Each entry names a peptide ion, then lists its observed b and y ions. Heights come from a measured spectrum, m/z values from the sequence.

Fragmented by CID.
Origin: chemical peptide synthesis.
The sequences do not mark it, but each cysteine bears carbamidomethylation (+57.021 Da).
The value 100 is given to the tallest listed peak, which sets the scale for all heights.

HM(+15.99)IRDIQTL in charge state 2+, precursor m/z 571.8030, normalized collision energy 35
233.150: 13 = y2 | 285.102: 12 = b2 |
335.160: 3 = b5^2 | 361.208: 3 = y3 |
391.703: 4 = b6^2 | 398.186: 3 = b3 |
455.732: 99 = b7^2 | 474.292: 35 = y4 |
506.256: 100 = b8^2 | 554.287: 26 = b4 |
669.314: 17 = b5 | 745.420: 9 = y6 |
782.398: 15 = b6 | 858.504: 30 = y7 |
910.456: 25 = b7 | 1005.540: 19 = y8

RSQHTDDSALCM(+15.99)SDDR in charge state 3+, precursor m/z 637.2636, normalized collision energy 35
244.140: 2 = b2 | 255.133: 2 = b4^2 |
290.146: 33 = y2 | 305.656: 6 = b5^2 |
363.170: 13 = b6^2 | 372.199: 7 = b3 |
400.139: 25 = y6^2 | 405.173: 5 = y3 |
420.683: 30 = b7^2 | 456.681: 22 = y7^2 |
464.199: 28 = b8^2 | 492.205: 28 = y4 |
499.718: 89 = b9^2 | 509.258: 14 = b4 |
535.716: 7 = y9^2 | 556.260: 43 = b10^2 |
593.229: 6 = y10^2 | 610.306: 42 = b5 |
639.240: 4 = y5 | 701.266: 8 = y12^2 |
709.793: 18 = b12^2 | 725.333: 5 = b6 |
753.309: 8 = b13^2 | 769.796: 6 = y13^2 |
799.271: 100 = y6 | 810.823: 60 = b14^2 |
840.359: 7 = b7 | 868.336: 18 = b15^2 |
877.341: 2 = y15^2 | 912.355: 43 = y7 |
927.391: 6 = b8 | 983.392: 11 = y8 |
998.429: 28 = b9 | 1070.424: 14 = y9 |
1111.513: 16 = b10 | 1185.451: 6 = y10 |
1300.478: 2 = y11 | 1401.526: 1 = y12

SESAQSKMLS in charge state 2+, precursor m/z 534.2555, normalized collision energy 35
217.082: 9 = b2 | 219.134: 7 = y2 |
304.114: 2 = b3 | 347.184: 1 = y6^2 |
350.174: 3 = y3 | 375.151: 2 = b4 |
425.192: 11 = b8^2 | 426.218: 4 = y8^2 |
478.269: 6 = y4 | 481.734: 100 = b9^2 |
490.740: 5 = y9^2 | 503.210: 9 = b5 |
565.301: 12 = y5 | 590.242: 3 = b6 |
693.360: 8 = y6 | 718.337: 9 = b7 |
764.397: 4 = y7 | 849.377: 42 = b8 |
851.429: 20 = y8 | 962.461: 19 = b9

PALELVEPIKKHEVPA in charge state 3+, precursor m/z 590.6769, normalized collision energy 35
169.097: 1 = b2 | 187.108: 10 = y2 |
282.181: 3 = b3 | 411.224: 4 = b4 |
509.806: 12 = y9^2 | 524.308: 7 = b5 |
545.829: 5 = b10^2 | 552.278: 3 = y5 |
574.327: 7 = y10^2 | 609.876: 1 = b11^2 |
623.376: 8 = b6 | 678.406: 1 = b12^2 |
680.373: 8 = y6 | 742.927: 6 = b13^2 |
744.925: 14 = y13^2 | 752.419: 7 = b7 |
792.461: 100 = b14^2 | 801.467: 56 = y14^2 |
808.468: 2 = y7 | 836.985: 20 = y15^2 |
840.988: 3 = b15^2 | 962.556: 2 = b9 |
1018.604: 2 = y9

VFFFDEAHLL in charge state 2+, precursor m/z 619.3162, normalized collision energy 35
245.186: 3 = y2 | 247.144: 26 = b2 |
349.179: 6 = y6^2 | 382.245: 6 = y3 |
394.213: 15 = b3 | 453.282: 6 = y4 |
496.248: 24 = y8^2 | 497.227: 10 = b8^2 |
541.281: 14 = b4 | 553.769: 35 = b9^2 |
569.782: 12 = y9^2 | 582.325: 11 = y5 |
656.308: 6 = b5 | 697.352: 21 = y6 |
785.350: 3 = b6 | 844.420: 40 = y7 |
856.388: 5 = b7 | 991.488: 100 = y8 |
993.446: 22 = b8 | 1106.531: 4 = b9 |
1138.557: 3 = y9

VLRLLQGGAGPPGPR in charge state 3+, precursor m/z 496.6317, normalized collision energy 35
185.134: 100 = b3^2 | 213.160: 100 = b2 |
262.153: 50 = y5^2 | 362.247: 17 = b6^2 |
369.261: 17 = b3 | 383.204: 17 = y9^2 |
419.269: 17 = b8^2 | 426.246: 33 = y4 |
447.233: 17 = y10^2 | 454.787: 33 = b9^2 |
482.345: 33 = b4 | 483.298: 67 = b10^2 |
523.299: 67 = y5 | 580.320: 50 = y6 |
595.429: 17 = b5 | 651.357: 17 = y7 |
765.400: 33 = y9